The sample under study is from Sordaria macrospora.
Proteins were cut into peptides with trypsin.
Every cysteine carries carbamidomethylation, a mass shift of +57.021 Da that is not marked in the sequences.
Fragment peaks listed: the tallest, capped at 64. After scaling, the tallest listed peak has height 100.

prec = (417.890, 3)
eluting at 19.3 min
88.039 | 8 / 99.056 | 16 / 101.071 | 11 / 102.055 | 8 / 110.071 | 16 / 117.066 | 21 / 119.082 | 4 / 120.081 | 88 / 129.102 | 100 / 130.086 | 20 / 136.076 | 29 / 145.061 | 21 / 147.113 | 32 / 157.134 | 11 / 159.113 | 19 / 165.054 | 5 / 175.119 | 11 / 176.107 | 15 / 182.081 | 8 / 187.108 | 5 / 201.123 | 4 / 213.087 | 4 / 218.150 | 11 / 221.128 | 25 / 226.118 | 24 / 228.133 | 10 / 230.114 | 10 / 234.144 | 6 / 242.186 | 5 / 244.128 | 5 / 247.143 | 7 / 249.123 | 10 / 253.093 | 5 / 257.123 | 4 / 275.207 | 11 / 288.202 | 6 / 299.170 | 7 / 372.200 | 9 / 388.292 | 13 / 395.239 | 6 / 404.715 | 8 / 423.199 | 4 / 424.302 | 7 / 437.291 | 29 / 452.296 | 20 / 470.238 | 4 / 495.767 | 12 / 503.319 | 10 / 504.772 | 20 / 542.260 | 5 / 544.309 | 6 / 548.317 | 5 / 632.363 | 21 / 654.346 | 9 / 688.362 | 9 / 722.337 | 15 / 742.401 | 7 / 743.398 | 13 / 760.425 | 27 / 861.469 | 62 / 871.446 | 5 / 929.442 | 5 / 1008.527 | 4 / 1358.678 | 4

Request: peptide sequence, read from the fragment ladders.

Charge 3+ and m/z 417.890 put the neutral mass of the precursor at 1250.648 Da.

y ladder as read from the C-terminus, with water plus a proton (19.018) as the base:
y1 147.113: +128.095 = K
y2 275.207: +128.094 = K
y3 388.292: +113.085 = L/I
y4 503.319: +115.027 = D
y5 632.363: +129.044 = E
y6 760.425: +128.062 = Q
y7 861.469: +101.044 = T
y8 1008.527: +147.058 = F
Interval from the last y ion to the full peptide (MH+): 243.13 = a gap, perhaps D + K, or R + S

Here is the b series, read from the N-terminus and starting from a proton (1.007):
b2 145.061: +144.054 = a gap, perhaps G + S
b3 244.128: +99.067 = V

Result: [gap 144.054]VFTQEDLKK, incomplete where a mass is shown. L stands for leucine or isoleucine, which have the same mass.

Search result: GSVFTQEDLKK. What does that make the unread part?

144.054: GS, 144.053 by calculation
The peptide's calculated mass is 1250.651 Da.

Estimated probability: 99%
Ions assigned: y1 (147.113), y2 (275.207), y3 (388.292), y4 (503.319), y5 (632.363), y6 (760.425), y7 (861.469), y8 (1008.527), y8++ (504.772), b2 (145.061), b3 (244.128), y1-H2O (129.102), y1-NH3 (130.086), y6-H2O (742.401), y6-NH3 (743.398), y6-NH3++ (372.200), y8-H2O++ (495.767), b3-H2O (226.118), a2 (117.066), internal-SV-CO (159.113), internal-SV (187.108), internal-FT-CO (221.128), internal-TQ (230.114), internal-LK (242.186), internal-VF (247.143), internal-FT (249.123), D immonium (88.039), Q immonium (101.071), E immonium (102.055), F immonium (120.081)